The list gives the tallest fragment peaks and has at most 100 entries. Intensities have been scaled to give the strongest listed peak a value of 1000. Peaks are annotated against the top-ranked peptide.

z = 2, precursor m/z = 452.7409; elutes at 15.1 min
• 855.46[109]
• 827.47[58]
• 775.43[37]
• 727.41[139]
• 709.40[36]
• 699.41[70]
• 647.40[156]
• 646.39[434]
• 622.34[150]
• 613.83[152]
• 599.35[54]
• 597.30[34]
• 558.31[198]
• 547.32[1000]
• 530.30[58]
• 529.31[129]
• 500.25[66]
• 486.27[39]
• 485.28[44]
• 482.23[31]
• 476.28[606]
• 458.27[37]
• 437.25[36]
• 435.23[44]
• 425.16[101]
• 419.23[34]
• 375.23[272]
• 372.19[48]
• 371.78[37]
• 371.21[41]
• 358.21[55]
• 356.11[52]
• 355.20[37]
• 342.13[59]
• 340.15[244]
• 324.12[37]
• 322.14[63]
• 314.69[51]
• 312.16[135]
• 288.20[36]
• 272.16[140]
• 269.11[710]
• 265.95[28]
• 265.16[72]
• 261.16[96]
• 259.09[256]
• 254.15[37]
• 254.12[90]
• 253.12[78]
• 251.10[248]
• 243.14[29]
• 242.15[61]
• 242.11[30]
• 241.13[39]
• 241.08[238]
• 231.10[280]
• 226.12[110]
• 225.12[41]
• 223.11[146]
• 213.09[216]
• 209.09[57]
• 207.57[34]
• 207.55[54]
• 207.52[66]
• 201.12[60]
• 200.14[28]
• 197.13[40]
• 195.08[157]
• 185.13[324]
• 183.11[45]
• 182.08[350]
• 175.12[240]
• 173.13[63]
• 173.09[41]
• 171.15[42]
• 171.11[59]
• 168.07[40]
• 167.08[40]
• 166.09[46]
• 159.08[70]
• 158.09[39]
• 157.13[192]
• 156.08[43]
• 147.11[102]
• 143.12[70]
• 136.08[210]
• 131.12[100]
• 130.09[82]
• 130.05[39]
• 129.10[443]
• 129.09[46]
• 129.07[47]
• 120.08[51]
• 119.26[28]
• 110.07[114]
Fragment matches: 175.12 [y(1) +R], 288.20 [y(2) +I], 375.23 [y(3) +S], 476.28 [y(4) +T], 547.32 [y(5) +A], 646.39 [y(6) +V], 775.43 [y(7) +E], 259.09 [b(2) +EE], 158.09 [y(1)-NH3], 358.21 [y(3)-NH3], 458.27 [y(4)-H2O], 529.31 [y(5)-H2O], 265.16 [y(5)-H2O(2+)], 314.69 [y(6)-H2O(2+)], 241.08 [b(2)-H2O], 340.15 [b(3)-H2O], 231.10 [a(2)], 254.15 [internal VAT-H2O], 272.16 [internal VAT]
Sequence: EEVATSIR (99%)
Mods: none | Molecular formula: C37H65N11O15 | Error: +1.2 ppm | Cleavages seen: 7 of 7 | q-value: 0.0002 | Precursor neutral mass: 903.467 Da | Residues whose order the peaks leave open: none

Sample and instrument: The enzyme used for digestion was trypsin. The instrument was Q Exactive, and the fragmentation method was HCD.